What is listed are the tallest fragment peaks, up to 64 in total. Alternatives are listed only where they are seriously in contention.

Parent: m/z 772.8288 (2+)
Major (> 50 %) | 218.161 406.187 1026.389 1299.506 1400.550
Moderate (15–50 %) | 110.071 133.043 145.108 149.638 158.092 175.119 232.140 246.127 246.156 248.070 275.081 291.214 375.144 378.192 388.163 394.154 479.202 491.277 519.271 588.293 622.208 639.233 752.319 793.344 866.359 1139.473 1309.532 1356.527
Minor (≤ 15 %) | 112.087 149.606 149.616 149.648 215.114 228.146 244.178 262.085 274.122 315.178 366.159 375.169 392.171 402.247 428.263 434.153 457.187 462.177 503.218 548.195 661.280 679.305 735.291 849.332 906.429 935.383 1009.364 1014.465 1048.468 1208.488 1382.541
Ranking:
1) [iTRAQ4plex]-TC[Carbamidomethyl]IC[Carbamidomethyl]NLC[Carbamidomethyl]SC[Carbamidomethyl]GR, probability 0.99
PTMs: an iTRAQ 4-plex tag on the N-terminus, carbamidomethylation on C2, carbamidomethylation on C4, carbamidomethylation on C7 and carbamidomethylation on C9; Chemical formula: C55[13C]3H101N20[15N]O20S4; Mass error: -3.6 ppm; Backbone bonds with an ion: 10 of 10; Species: Mus musculus; Order taken from the database: none
Peaks accounted for: 112.087 -> imm(R-NH3), 133.043 -> imm(C(cam)), 145.108 -> tag ion, 158.092 -> y1-NH3, 175.119 -> y1, 215.114 -> y2-NH3, 218.161 -> a1, 232.140 -> y2, 246.127 -> internal C[Carbamidomethyl]I-CO, 246.156 -> b1, 248.070 -> internal C[Carbamidomethyl]S, 274.122 -> internal C[Carbamidomethyl]I, 275.081 -> internal C[Carbamidomethyl]N, 375.144 -> y3-NH3, 378.192 -> a2, 388.163 -> internal IC[Carbamidomethyl]N, 392.171 -> y3, 406.187 -> b2, 434.153 -> internal C[Carbamidomethyl]IC[Carbamidomethyl], 462.177 -> y4-NH3, 479.202 -> y4, 491.277 -> a3, 519.271 -> b3, 548.195 -> internal C[Carbamidomethyl]IC[Carbamidomethyl]N, 622.208 -> y5-NH3, 639.233 -> y5, 679.305 -> b4, 735.291 -> y6-NH3, 752.319 -> y6, 793.344 -> b5, 849.332 -> y7-NH3, 866.359 -> y7, 906.429 -> b6, 1009.364 -> y8-NH3, 1026.389 -> y8, 1139.473 -> y9, 1299.506 -> y10

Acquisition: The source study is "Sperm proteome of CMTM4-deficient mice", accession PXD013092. Sample: Mus musculus. Experimental condition: material: sperm; itraq mix: Cmtm4 knockout and wild type. The digestion used trypsin. Data were collected on Q Exactive.